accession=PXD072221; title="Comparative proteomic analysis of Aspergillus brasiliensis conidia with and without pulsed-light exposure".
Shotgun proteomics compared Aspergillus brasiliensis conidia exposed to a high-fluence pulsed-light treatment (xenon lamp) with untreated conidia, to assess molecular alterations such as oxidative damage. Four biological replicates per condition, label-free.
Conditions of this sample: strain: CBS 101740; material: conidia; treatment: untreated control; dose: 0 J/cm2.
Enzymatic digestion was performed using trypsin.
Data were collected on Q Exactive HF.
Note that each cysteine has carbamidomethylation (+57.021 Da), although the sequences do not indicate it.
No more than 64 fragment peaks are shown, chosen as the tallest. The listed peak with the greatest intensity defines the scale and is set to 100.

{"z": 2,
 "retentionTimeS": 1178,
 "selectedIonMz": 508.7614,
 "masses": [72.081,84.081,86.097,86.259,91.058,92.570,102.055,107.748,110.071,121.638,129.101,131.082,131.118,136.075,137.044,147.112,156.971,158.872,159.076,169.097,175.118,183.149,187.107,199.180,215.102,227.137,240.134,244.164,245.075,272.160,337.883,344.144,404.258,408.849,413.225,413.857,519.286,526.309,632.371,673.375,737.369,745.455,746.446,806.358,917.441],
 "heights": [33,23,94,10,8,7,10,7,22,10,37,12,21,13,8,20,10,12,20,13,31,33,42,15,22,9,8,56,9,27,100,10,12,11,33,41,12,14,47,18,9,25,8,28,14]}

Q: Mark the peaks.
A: 175.118 y1, 413.225 y3, 526.309 y4, 673.375 y5, 917.441 y7, 215.102 b2, 344.144 b3, 187.107 a2, 72.081 V immonium, 86.097 L/I immonium, 102.055 E immonium, 110.071 H immonium

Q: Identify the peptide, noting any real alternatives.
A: VDEFITHR, probability 0.99
Probably mixed in: SALILDKTR, 2+, precursor 508.81. Ions: 159.076 b2, 272.160 b3, 404.258 y3, 519.286 y4, 632.371 y5, 745.455 y6